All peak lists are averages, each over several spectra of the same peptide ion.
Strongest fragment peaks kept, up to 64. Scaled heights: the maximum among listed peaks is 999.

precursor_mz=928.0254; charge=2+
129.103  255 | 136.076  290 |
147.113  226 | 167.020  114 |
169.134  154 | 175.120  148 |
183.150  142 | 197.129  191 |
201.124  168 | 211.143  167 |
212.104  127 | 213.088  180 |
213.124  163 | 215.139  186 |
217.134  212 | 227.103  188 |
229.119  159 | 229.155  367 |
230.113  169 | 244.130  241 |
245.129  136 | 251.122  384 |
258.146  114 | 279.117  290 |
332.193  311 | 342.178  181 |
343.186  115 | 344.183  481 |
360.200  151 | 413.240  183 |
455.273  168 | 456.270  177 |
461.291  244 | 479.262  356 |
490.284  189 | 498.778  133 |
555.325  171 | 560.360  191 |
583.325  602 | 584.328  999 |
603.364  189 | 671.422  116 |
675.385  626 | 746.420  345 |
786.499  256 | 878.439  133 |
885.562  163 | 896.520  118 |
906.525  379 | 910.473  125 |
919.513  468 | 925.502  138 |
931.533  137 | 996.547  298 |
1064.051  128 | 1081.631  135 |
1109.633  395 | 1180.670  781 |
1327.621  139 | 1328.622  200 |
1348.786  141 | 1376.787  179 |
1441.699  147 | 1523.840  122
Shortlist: {"QLR(+43.01)EELLAIAPVFGQK": "90%"}
PTMs: carbamylation on R3
Intensity explained: 33%
From protein: Stringent starvation protein A (sspA, P0ACA3)
Taxon: Escherichia coli
Peak identities:
1180.670  b10
675.385  y6
919.513  parent-NH3++
1109.633  b9
479.262  y4
746.420  y7
332.193  y3
996.547  b8
129.103  y1-H2O
147.113  y1
1376.787  b12
555.325  b9++
1348.786  a12
925.502  b7
1081.631  a9
498.778  b8++
258.146  y2-NH3

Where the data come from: Source species: Escherichia coli. The fragmentation method was HCD.